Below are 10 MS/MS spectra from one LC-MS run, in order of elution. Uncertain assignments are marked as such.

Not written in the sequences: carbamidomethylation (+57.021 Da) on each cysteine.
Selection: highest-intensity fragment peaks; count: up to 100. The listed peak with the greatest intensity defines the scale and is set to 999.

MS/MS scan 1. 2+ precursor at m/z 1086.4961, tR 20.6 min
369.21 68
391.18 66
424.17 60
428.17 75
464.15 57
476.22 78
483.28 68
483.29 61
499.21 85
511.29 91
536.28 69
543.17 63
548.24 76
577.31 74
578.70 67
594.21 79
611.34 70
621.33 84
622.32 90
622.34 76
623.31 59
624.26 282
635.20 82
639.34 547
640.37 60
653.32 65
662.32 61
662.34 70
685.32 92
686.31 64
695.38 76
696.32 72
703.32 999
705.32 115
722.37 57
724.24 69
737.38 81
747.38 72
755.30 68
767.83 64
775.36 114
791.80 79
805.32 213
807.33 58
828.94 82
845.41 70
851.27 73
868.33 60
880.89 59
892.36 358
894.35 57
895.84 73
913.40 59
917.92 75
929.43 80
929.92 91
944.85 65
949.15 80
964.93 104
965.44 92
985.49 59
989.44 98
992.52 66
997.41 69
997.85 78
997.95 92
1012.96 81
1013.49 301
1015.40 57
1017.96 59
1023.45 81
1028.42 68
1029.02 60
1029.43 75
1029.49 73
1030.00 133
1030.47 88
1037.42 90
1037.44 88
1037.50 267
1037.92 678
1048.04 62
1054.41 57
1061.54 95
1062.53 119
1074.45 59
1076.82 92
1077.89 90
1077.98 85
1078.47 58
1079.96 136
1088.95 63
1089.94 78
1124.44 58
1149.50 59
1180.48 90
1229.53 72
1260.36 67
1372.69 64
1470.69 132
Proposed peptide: DKAPVQPQQS(ph)PAAAPGGTDEK
Chance of being right: 0.99
Bonds covered: 10 of 20
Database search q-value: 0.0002
Protein's organism: Homo sapiens
Fragment annotation: y3 = 391.18 | QS(ph)PA internal = 464.15 | a5 = 483.29 | b5 = 511.29 | b6-H2O = 621.33 | b6-NH3 = 622.32 | b6 = 639.34 | y7-H2O = 685.32 | y7-NH3 = 686.31 | y7 = 703.32 | b15-NH3^2+ = 775.36 | y9 = 845.41 | y17^2+ = 880.89 | y18^2+ = 929.43 | y19^2+ = 964.93 | b9 = 992.52 | y11 = 1013.49 | precursor-H3PO4^2+ = 1037.50 | b10-H3PO4 = 1061.54 | precursor-NH3^2+ = 1077.98 | y12 = 1180.48

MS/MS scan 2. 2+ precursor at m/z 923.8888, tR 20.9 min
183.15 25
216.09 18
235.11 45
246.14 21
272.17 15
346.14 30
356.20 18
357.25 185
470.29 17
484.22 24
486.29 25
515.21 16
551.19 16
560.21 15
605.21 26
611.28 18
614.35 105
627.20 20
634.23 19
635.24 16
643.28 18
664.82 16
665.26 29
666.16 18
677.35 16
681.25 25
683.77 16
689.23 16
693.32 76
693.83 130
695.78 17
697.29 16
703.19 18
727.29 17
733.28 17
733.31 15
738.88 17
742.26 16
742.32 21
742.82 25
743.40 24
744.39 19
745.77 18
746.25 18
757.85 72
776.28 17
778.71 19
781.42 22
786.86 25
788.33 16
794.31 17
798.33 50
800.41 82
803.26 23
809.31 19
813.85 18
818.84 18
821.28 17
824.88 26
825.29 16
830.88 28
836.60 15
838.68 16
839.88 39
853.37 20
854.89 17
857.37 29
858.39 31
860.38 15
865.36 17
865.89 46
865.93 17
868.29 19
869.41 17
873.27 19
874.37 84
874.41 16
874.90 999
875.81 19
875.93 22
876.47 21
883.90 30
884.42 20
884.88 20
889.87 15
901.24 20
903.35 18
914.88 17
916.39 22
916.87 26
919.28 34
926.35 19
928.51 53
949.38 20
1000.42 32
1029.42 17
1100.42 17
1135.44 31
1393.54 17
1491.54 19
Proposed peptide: AYEGS(ph)DSEKGEGAEPLK
Chance of being right: 0.85
Close rivals: AYEGSDS(ph)EKGEGAEPLK [0.15]
Same sequence; the site is what is uncertain.
Bonds covered: 10 of 16
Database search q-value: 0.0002
Protein's organism: Homo sapiens
Termini: one end was not made by the enzyme
Fragment annotation for the first candidate: b2 = 235.11 | b3-H2O = 346.14 | y3 = 357.25 | y4 = 486.29 | b6-H3PO4 = 605.21 | y6 = 614.35 | y13-H3PO4^2+ = 664.82 | b13^2+ = 681.25 | y14-H3PO4^2+ = 693.32 | b6 = 703.19 | y14-H2O^2+ = 733.31 | y14^2+ = 742.32 | y14^2+ 13C = 742.82 | y7 = 743.40 | b14^2+ = 745.77 | y15-H3PO4^2+ = 757.85 | b15^2+ = 794.31 | y15-NH3^2+ = 798.33 | y8 = 800.41 | precursor-H3PO4^2+ = 874.90 | precursor-H2O^2+ = 914.88 | b8 = 919.28 | y9 = 928.51 | b9-H3PO4 = 949.38 | b11-H3PO4 = 1135.44

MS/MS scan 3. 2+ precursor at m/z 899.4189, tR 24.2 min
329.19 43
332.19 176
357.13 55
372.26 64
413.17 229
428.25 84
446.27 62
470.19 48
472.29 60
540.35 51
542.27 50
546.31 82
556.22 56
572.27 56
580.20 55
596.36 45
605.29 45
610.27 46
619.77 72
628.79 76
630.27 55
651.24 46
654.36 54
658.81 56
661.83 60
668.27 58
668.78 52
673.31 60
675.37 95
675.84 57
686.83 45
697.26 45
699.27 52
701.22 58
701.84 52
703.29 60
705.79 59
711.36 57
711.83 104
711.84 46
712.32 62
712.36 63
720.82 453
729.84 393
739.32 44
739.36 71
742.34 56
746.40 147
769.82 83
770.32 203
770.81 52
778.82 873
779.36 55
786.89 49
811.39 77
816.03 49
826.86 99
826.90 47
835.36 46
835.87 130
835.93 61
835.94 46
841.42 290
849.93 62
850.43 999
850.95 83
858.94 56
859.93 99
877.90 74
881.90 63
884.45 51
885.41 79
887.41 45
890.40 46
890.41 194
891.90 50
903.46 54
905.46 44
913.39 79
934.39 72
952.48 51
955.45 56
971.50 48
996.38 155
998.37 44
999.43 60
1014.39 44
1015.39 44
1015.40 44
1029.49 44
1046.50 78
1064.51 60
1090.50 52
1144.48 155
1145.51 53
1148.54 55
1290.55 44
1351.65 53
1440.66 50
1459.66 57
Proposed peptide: KLPAEN(deam)GSSS(ph)AETLNAK
Chance of being right: 0.80
Fragment annotation: y3 = 332.19 | PAEN(deam) internal = 413.17 | y4-NH3 = 428.25 | PAEN(deam)G internal = 470.19 | y12^2+ = 630.27 | b6 = 654.36 | b13-H2O^2+ = 668.27 | b13-NH3^2+ = 668.78 | y6 = 675.37 | b7 = 711.36 | y15-H3PO4^2+ = 729.84 | y7 = 746.40 | y15-H2O^2+ = 769.82 | y15-NH3^2+ = 770.32 | y15^2+ = 778.82 | y16-NH3^2+ = 826.86 | y16^2+ = 835.36 | precursor-H3PO4^2+ = 850.43 | precursor-H2O^2+ = 890.41 | y8 = 913.39 | y11-H3PO4 = 1046.50 | y11 = 1144.48

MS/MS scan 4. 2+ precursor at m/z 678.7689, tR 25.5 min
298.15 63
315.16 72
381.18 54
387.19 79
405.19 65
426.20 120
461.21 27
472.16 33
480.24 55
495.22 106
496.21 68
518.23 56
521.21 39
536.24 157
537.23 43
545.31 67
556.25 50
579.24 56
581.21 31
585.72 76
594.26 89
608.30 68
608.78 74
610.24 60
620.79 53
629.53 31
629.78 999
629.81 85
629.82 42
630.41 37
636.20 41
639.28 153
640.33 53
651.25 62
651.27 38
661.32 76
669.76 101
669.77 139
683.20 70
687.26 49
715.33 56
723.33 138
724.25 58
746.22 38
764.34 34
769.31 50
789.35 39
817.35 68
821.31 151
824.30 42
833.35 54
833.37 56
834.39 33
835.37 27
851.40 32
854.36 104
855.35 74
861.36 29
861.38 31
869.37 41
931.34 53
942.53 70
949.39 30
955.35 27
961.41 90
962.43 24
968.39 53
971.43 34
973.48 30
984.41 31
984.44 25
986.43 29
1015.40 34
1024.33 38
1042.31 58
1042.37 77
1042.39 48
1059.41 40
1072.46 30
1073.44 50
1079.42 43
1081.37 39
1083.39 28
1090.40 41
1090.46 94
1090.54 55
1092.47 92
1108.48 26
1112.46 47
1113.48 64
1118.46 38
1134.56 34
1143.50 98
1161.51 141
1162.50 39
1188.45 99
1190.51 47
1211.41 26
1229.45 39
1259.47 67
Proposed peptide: PAEQS(ph)LDMEEK
Chance of being right: 0.99
Bonds covered: 9 of 10
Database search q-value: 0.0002
Protein's organism: Homo sapiens
Fragment annotation: y3-H2O = 387.19 | y3 = 405.19 | b4 = 426.20 | b5-H3PO4 = 495.22 | y4-H2O = 518.23 | y8-H2O^2+ = 521.21 | y4 = 536.24 | y9-H2O^2+ = 585.72 | b6-H3PO4 = 608.30 | precursor-H3PO4^2+ = 629.78 | y5 = 651.27 | precursor-H2O^2+ = 669.77 | b7-H3PO4 = 723.33 | y6 = 764.34 | b7 = 821.31 | y7-H3PO4 = 833.37 | b8-H3PO4 = 854.36 | y7 = 931.34 | y8-H3PO4 = 961.41 | y8-NH3 = 1042.37 | y8 = 1059.41 | b9 = 1081.37 | y9-H3PO4 = 1090.46 | b10-H3PO4 = 1112.46 | y10-H3PO4 = 1161.51 | y9 = 1188.45 | y10 = 1259.47

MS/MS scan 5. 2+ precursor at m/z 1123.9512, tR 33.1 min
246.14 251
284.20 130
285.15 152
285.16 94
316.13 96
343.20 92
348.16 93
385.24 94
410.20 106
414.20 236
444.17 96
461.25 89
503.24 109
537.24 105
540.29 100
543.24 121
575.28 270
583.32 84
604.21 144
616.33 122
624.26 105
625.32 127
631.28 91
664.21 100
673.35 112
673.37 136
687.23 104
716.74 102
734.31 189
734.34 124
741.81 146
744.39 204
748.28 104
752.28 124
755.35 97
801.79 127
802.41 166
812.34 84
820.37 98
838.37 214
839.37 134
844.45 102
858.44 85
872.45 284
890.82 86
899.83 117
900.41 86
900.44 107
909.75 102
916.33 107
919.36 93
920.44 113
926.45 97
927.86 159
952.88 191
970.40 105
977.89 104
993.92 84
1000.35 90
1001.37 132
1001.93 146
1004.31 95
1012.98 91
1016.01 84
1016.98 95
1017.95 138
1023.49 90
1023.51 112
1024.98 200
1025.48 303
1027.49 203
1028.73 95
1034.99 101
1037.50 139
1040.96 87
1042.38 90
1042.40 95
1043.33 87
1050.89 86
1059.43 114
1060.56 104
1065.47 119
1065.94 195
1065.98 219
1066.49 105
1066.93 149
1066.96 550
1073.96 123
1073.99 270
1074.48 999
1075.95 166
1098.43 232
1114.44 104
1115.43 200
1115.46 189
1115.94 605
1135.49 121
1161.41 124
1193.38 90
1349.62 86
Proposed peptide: ITGLSSGGAGAS(ph)DDEDSSEGQVQ
Chance of being right: 0.45
Close rivals: ITGLSSGGAGASDDEDS(ph)SEGQVQ [0.20]; ITGLSSGGAGASDDEDSS(ph)EGQVQ [0.20]
Same sequence; the site is what is uncertain.
Protein's organism: Homo sapiens
Fragment annotation for the first candidate: y2 = 246.14 | b4 = 385.24 | y4-NH3 = 414.20 | y5-NH3 = 543.24 | b7 = 616.33 | b8 = 673.35 | y7 = 734.34 | b9 = 744.39 | a11 = 844.45 | b11 = 872.45 | precursor-NH3^2+ = 1115.43

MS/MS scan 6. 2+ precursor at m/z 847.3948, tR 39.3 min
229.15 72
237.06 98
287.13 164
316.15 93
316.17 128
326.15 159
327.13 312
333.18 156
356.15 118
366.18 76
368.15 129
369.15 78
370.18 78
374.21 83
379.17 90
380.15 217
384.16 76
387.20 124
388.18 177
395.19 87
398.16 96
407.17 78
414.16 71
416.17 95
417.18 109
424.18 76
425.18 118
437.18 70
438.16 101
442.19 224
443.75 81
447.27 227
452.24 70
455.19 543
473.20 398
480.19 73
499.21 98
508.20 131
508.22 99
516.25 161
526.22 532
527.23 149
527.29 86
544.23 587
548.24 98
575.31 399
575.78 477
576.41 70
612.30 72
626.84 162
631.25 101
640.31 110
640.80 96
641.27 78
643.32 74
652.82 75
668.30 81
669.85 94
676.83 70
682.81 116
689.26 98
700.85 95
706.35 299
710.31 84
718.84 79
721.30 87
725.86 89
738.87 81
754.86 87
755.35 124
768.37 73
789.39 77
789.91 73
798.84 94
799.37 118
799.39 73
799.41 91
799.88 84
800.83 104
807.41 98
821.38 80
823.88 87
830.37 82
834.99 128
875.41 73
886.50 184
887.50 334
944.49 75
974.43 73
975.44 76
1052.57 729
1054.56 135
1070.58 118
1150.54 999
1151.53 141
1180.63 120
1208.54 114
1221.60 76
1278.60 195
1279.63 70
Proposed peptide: EGASAGAPS(ph)PTLELASR
Chance of being right: 0.90
Bonds covered: 7 of 16
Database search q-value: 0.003
Protein's organism: Homo sapiens
Termini: one end was not made by the enzyme
Fragment annotation: b4-H2O = 327.13 | y3 = 333.18 | b5-H2O = 398.16 | b5 = 416.17 | y8^2+ = 443.75 | b6-H2O = 455.19 | b6 = 473.20 | b7-H2O = 526.22 | b7 = 544.23 | y5 = 575.31 | y10^2+ = 575.78 | y14-H3PO4^2+ = 669.85 | b9-H3PO4 = 710.31 | y14^2+ = 718.84 | y8 = 886.50 | y10-H3PO4 = 1052.57 | y10 = 1150.54 | y12-H3PO4 = 1180.63 | y11 = 1221.60 | y12 = 1278.60

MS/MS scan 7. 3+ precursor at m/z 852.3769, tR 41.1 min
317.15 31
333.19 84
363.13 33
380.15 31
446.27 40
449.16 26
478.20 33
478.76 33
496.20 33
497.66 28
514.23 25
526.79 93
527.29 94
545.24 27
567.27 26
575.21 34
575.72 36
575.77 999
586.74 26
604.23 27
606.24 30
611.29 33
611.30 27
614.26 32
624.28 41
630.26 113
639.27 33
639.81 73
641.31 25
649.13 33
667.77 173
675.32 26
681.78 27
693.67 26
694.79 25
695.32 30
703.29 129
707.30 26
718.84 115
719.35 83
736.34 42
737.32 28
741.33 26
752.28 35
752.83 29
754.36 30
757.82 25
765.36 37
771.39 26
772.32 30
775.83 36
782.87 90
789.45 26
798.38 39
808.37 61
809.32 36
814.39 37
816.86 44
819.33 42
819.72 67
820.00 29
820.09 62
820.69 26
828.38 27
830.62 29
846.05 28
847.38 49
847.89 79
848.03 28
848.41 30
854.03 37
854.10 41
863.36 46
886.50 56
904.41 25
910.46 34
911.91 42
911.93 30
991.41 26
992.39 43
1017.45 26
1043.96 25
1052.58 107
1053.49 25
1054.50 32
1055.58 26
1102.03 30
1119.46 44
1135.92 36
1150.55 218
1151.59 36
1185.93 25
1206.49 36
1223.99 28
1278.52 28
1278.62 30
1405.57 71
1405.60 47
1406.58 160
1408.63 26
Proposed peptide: YSEPEQQEGASAGAPS(ph)PTLELASR
Chance of being right: 0.99
Bonds covered: 15 of 23
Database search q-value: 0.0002
Protein's organism: Homo sapiens
Termini: one end was not made by the enzyme
Fragment annotation: y3 = 333.19 | b3 = 380.15 | y4 = 446.27 | y10-H3PO4^2+ = 526.79 | y10-H3PO4^2+ 13C = 527.29 | y10-NH3^2+ = 567.27 | y10^2+ = 575.77 | b5 = 606.24 | y11^2+ = 611.30 | y12^2+ = 639.81 | y13^2+ = 675.32 | y14^2+ = 718.84 | y15^2+ = 754.36 | y16^2+ = 782.87 | y7 = 789.45 | precursor-H3PO4^3+ = 819.72 | y17^2+ = 847.38 | y17^2+ 13C = 847.89 | y8 = 886.50 | b8 = 991.41 | y10-H3PO4 = 1052.58 | y9 = 1053.49 | y9 13C = 1054.50 | b10 = 1119.46 | y10 = 1150.55 | b11 = 1206.49 | y12 = 1278.62 | b14 = 1405.57

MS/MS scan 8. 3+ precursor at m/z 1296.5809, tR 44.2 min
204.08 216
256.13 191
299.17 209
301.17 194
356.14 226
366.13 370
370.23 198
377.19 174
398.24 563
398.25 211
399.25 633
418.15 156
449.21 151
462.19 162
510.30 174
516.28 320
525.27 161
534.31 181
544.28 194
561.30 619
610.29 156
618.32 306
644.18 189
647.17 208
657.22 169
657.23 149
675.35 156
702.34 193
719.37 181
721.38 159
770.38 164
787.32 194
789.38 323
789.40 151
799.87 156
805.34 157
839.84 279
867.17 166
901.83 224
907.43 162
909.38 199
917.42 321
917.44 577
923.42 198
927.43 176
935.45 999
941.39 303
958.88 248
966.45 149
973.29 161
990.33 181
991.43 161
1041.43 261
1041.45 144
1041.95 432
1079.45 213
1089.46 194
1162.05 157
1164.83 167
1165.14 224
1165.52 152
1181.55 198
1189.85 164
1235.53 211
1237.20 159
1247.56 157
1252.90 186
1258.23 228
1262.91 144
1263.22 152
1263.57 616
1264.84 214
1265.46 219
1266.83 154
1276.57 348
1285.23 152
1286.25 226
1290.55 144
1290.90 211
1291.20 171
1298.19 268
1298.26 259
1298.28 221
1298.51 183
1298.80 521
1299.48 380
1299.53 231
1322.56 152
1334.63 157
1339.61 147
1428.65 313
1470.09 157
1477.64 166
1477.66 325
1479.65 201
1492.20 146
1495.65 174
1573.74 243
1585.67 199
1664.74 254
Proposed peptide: AINVYGTSEPSQESELTTVGEKPEEPKDEVEVS(ph)DD
Chance of being right: 0.65
Fragment annotation: b3 = 299.17 | PEE internal = 356.14 | b4 = 398.24 | b5-NH3 = 544.28 | b5 = 561.30 | b6 = 618.32 | y5 = 644.18 | b7-NH3 = 702.34 | b7 = 719.37 | b8-NH3 = 789.38 | y14-NH3^2+ = 839.84 | b9-H2O = 917.44 | b9 = 935.45 | y16^2+ = 941.39 | y18^2+ = 1041.45 | y22-H2O^2+ = 1247.56 | precursor-NH3^3+ = 1290.90

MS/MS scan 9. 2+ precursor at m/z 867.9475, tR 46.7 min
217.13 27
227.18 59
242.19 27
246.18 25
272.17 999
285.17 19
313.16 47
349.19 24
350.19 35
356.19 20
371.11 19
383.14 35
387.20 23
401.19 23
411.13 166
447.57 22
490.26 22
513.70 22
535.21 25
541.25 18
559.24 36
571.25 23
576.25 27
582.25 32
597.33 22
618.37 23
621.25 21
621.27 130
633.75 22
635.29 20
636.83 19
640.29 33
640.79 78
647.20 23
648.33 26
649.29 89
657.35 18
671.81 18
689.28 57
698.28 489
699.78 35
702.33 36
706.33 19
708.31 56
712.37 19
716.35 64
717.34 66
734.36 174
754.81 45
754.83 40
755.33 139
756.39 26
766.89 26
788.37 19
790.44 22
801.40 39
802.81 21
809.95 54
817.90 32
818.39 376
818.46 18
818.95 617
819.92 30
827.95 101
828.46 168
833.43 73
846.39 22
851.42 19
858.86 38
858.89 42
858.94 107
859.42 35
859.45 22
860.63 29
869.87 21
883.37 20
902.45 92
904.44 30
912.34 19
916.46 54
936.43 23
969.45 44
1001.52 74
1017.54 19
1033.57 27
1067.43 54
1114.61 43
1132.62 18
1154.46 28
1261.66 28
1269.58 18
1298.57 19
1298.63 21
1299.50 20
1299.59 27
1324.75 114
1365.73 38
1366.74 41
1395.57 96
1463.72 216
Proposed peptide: SRS(ph)PLLVTVVESDPR
Chance of being right: 0.70
Close rivals: S(ph)RSPLLVTVVESDPR [0.30]
Same sequence; the site is what is uncertain.
Protein's organism: Homo sapiens
Fragment annotation for the first candidate: LL internal = 227.18 | y2 = 272.17 | b3-H3PO4 = 313.16 | a3 = 383.14 | y3 = 387.20 | b3 = 411.13 | b5 = 621.27 | y6 = 702.33 | b6-H2O = 716.35 | b6-NH3 = 717.34 | b6 = 734.36 | y7 = 801.40 | precursor-H3PO4^2+ = 818.95 | b7 = 833.43 | precursor-H2O^2+ = 858.94 | precursor-NH3^2+ = 859.42 | y8 = 902.45 | b8-H2O = 916.46 | y9 = 1001.52 | y10 = 1114.61 | b10 = 1132.62 | b11 = 1261.66 | y12 = 1324.75 | b13-H3PO4 = 1365.73 | b13-H3PO4 13C = 1366.74 | b13 = 1463.72

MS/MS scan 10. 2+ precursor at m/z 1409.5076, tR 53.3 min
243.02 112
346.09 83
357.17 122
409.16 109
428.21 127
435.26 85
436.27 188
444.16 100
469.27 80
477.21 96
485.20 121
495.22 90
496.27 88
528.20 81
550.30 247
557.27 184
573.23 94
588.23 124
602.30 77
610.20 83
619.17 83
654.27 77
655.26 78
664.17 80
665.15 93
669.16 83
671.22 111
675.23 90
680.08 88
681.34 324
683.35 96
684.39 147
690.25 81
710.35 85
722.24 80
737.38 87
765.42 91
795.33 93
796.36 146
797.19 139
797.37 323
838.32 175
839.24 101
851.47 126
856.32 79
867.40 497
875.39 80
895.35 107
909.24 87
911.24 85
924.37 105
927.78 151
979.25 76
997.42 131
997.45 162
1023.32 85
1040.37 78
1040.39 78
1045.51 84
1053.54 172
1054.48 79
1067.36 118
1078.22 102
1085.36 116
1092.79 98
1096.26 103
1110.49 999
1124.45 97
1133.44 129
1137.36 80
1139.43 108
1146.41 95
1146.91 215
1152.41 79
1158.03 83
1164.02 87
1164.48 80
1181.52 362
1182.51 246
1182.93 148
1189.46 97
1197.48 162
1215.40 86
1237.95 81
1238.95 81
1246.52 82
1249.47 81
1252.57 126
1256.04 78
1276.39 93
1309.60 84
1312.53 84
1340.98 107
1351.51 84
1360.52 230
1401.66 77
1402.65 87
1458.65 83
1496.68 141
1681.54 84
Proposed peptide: VQEAQDSDS(ph)DS(ph)EGGAAGGEADMDFLR isolated at M+1
Chance of being right: 0.25
Close rivals: VQEAQDS(ph)DS(ph)DSEGGAAGGEADMDFLR isolated at M+1 [0.25]; VQEAQ(deam)DS(ph)DSDS(ph)EGGAAGGEADMDFLR [0.20]; VQEAQDS(ph)DSDS(ph)EGGAAGGEADMDFLR isolated at M+1 [0.15]
Protein's organism: Homo sapiens
Fragment annotation for the first candidate: b4 = 428.21 | y4 = 550.30 | b6-NH3 = 654.27 | y5 = 681.34 | y6 = 796.36 | y6 13C = 797.37 | b8-NH3 = 856.32 | y7 = 867.40 | b9-NH3 = 1023.32 | b9 = 1040.37 | y10 = 1110.49 | b10-H2O = 1137.36 | y22-H3PO4^2+ = 1146.41 | y22-H3PO4^2+ 13C = 1146.91 | y11 = 1181.52 | y12 = 1252.57 | y13 = 1309.60

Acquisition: Species sampled: Homo sapiens. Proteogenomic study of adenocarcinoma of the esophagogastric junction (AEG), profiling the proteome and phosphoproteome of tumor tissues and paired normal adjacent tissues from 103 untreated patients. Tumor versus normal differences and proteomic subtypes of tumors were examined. Cleaved with trypsin. Data acquired on autoflex.